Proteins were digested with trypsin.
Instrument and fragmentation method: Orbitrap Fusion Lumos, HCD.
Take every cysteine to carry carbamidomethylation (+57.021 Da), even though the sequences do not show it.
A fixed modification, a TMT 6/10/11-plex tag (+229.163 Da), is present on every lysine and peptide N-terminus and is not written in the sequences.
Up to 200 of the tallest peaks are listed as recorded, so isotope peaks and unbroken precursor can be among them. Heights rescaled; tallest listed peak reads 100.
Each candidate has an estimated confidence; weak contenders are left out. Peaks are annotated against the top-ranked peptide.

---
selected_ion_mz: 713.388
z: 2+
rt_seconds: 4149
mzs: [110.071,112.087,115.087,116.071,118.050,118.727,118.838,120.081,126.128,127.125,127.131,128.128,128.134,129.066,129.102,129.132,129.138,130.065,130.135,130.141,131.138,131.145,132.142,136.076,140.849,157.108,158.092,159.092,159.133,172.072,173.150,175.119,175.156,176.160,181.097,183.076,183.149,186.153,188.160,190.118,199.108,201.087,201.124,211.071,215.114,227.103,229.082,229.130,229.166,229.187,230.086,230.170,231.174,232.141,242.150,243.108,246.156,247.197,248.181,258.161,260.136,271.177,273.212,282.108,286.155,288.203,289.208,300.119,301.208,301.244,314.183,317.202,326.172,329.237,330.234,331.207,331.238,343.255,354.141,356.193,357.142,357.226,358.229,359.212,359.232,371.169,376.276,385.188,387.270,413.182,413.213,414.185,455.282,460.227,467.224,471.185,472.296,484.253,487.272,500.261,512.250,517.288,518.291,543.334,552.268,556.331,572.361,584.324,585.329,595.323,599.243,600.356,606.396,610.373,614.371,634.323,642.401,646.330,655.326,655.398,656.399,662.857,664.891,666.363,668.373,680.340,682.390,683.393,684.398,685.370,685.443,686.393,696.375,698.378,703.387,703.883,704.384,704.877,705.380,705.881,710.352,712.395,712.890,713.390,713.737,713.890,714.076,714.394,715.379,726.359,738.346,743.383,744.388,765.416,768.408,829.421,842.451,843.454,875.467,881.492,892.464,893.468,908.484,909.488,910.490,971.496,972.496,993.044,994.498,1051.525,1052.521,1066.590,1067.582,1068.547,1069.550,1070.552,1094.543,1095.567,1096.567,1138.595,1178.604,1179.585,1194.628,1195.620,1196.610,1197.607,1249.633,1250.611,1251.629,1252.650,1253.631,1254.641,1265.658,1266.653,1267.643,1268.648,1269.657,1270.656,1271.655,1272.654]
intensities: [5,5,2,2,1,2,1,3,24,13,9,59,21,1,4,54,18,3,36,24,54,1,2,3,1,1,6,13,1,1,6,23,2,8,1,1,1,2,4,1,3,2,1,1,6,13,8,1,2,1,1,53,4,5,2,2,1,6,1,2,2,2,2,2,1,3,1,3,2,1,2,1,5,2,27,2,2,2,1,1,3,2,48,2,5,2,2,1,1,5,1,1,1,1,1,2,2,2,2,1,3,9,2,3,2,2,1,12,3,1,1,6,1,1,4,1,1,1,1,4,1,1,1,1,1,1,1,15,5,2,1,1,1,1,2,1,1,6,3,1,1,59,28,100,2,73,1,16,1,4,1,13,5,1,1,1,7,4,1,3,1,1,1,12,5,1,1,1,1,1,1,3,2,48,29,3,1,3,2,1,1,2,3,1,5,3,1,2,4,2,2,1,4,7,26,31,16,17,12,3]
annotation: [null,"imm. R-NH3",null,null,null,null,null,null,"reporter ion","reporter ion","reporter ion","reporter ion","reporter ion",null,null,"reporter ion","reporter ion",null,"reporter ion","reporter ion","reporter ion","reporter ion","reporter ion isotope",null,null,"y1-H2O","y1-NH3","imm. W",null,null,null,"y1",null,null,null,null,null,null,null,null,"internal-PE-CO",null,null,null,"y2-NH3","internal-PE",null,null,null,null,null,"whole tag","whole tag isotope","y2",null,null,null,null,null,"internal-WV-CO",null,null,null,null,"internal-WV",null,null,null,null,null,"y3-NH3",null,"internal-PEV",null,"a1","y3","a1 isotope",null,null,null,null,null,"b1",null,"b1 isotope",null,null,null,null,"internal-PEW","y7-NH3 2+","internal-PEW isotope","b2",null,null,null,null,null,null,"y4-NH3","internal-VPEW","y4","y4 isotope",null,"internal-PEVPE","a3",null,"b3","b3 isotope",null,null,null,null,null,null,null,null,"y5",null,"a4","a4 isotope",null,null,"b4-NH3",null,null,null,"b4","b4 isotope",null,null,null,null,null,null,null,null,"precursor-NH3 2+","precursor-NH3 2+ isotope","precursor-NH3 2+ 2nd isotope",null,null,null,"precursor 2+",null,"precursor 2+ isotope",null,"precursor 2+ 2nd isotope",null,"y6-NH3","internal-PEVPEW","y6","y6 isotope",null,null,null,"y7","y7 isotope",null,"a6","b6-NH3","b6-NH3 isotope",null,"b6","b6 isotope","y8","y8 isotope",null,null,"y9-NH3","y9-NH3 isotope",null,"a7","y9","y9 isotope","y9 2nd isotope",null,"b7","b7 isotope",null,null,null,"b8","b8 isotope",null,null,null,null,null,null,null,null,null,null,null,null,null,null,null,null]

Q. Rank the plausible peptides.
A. QPEVPEWVGR
Match confidence: 0.99
Other possibilities: -